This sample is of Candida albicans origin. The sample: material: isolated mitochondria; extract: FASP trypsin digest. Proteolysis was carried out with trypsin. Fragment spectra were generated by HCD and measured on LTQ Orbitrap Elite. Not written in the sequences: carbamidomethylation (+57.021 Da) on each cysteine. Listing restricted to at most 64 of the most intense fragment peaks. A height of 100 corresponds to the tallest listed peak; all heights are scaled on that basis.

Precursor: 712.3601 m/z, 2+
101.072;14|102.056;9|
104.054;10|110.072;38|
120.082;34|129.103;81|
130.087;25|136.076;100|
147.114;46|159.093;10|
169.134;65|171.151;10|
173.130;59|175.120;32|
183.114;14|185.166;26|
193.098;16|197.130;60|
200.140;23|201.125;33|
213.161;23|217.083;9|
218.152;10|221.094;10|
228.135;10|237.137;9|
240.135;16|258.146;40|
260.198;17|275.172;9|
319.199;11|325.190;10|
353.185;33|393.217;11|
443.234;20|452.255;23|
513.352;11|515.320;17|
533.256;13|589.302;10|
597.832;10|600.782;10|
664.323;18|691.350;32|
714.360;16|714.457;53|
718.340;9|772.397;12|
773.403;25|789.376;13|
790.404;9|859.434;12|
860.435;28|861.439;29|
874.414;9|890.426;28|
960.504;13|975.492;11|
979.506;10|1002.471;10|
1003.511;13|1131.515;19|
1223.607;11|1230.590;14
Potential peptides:
#1 SLGYLTAEANEQK, 99%
Chemical formula: C61H98N16O23; Mass error: +4.6 ppm; Matched intensity: 37%; Bonds covered: 9 of 12; Source protein: Mitochondrial 37S ribosomal protein PET123 (CAALFM_C600550WA, Q59NG6); Measured neutral mass: 1422.706 Da
Fragment ions:
y1 +K 147.114
y2 +Q 275.172
y5 +ANE 589.302
y6 +E 718.340
y7 +A 789.376
y8 +T 890.426
y9 +L 1003.511
y11 +GY 1223.607
b2 +SL 201.125
b3 +G 258.146
y1-H2O 129.103
y1-NH3 130.087
b2-H2O 183.114
b3-H2O 240.135
a2 173.130
imm Q 101.072
imm E 102.056
imm Y 136.076